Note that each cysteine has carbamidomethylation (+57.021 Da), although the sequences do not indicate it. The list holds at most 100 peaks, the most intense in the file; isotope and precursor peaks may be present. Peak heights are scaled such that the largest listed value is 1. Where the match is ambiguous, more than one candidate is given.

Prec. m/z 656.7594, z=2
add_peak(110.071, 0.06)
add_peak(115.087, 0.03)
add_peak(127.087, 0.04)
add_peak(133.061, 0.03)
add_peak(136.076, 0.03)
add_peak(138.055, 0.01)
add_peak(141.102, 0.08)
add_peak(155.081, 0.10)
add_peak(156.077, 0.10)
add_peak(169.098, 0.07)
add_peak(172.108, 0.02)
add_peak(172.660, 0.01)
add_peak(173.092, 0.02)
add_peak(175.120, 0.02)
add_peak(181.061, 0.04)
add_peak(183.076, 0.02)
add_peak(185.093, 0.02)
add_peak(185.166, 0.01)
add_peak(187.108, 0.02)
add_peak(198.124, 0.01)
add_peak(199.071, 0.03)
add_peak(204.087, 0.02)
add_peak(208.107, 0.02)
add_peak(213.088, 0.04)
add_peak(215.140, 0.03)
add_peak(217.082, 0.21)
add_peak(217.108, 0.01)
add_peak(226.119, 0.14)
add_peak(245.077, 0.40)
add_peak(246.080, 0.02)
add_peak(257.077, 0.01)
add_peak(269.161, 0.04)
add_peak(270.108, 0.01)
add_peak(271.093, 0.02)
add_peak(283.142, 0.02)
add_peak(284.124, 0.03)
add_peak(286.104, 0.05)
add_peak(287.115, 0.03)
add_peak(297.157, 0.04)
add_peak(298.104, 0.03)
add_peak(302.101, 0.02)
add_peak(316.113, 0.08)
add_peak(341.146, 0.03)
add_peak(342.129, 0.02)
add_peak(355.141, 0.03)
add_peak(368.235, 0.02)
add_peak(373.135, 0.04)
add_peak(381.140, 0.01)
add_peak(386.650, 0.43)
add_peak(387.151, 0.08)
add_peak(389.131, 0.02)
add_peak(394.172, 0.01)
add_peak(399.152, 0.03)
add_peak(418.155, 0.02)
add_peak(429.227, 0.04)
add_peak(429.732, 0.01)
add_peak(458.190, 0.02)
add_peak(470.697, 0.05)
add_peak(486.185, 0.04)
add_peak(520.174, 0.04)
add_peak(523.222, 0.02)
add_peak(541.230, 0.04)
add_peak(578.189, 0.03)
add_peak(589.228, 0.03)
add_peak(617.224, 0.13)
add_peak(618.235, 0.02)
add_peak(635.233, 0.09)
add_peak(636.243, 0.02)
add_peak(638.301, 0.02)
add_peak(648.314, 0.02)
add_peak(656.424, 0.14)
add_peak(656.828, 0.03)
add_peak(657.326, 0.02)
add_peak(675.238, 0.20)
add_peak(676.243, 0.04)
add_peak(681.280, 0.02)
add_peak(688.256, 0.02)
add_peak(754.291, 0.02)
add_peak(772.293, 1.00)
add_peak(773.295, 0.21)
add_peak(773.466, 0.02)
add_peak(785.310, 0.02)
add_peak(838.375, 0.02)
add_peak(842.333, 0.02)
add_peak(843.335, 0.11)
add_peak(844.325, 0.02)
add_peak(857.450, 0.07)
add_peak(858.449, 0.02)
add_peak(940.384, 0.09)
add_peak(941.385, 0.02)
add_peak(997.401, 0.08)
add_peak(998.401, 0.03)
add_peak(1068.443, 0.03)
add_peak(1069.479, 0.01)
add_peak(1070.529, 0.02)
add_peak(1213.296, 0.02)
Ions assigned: imm(H) = 110.071; int GP-28 = 127.087; int PA-28 = 141.102; int GP = 155.081; y1 = 156.077; int PA = 169.098; a2 = 217.082; int AGP = 226.119; b2 = 245.077; b2 iso1 = 246.080; y2 = 287.115; int AGPA = 297.157; b3-18 = 298.104; b3 = 316.113; int PPC = 355.141; b4 = 373.135; y6^2+ = 386.650; y6^2+ iso1 = 387.151; int PCM = 389.131; y3 = 418.155; y8^2+ = 470.697; int PPCM = 486.185; int PCMM = 520.174; b6-18 = 523.222; b6 = 541.230; y4 = 578.189; int PPCMM = 617.224; y5 = 675.238; y5 iso1 = 676.243; y6 = 772.293; y6 iso1 = 773.295; y7 = 843.335; y8 = 940.384; y8 iso1 = 941.385; y9 = 997.401; y9 iso1 = 998.401; y10 = 1068.443
Possible sequences:
1. DEAGPAPPCMMH: 99%
Elemental formula: C53H81N15O18S3; Mass error: -0.3 ppm; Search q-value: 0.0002; From protein: Tubulointerstitial nephritis antigen-like (TINAGL1, Q9GZM7); Organism: Homo sapiens

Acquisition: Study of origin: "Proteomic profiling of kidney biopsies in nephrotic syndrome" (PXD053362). The sample analysed here came from Homo sapiens. Recorded for this sample: material: laser-microdissected kidney biopsy tissue (FFPE); clinical group: idiopathic nephrotic syndrome. Cleavage enzyme: trypsin. Recorded with HCD fragmentation (instrument: Orbitrap Exploris 480).